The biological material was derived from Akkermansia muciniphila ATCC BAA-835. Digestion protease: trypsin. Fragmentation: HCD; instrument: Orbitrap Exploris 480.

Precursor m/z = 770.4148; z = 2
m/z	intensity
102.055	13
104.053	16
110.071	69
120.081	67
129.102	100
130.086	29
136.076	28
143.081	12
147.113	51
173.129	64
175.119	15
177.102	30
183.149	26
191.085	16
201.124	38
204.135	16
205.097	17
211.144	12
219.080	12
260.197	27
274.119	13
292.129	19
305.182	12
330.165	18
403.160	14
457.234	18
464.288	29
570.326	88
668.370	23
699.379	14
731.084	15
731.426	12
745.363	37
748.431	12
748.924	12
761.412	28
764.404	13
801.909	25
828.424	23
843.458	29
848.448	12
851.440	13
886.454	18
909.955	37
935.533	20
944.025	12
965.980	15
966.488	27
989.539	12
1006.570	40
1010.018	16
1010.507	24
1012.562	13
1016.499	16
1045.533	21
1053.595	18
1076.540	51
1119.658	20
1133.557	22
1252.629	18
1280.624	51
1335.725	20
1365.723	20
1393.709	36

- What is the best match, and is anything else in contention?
  GFSELASRLDGFLK 0.99

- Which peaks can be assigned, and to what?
  147.113 [y(1)+], 260.197 [y(2)+], 464.288 [y(4)+], 935.533 [y(8)+], 1006.570 [y(9)+], 1119.658 [y(10)+], 1335.725 [y(12)+], 668.370 [y(12)++], 205.097 [b(2)+], 292.129 [b(3)+], 1076.540 [b(10)+], 1133.557 [b(11)+], 1280.624 [b(12)+], 1393.709 [b(13)+], 129.102 [y(1)-H2O+], 130.086 [y(1)-NH3+], 989.539 [y(9)-NH3+], 274.119 [b(3)-H2O+], 403.160 [b(4)-H2O+], 177.102 [a(2)+], 1252.629 [a(12)+], 1365.723 [a(13)+], 761.412 [parent-H2O++], 102.055 [immonium E], 120.081 [immonium F]
Probably mixed in: SLEAKLEDIRNLLIYNHPISSVPPATGK, charge 4, m/z 769.68; its peaks: 201.124 [b(2)+], 204.135 [y(2)+], 305.182 [y(3)+], 330.165 [b(3)+], 570.326 [y(6)+], 843.458 [y(9)+], 886.454 [b(8)+], 1053.595 [y(11)+]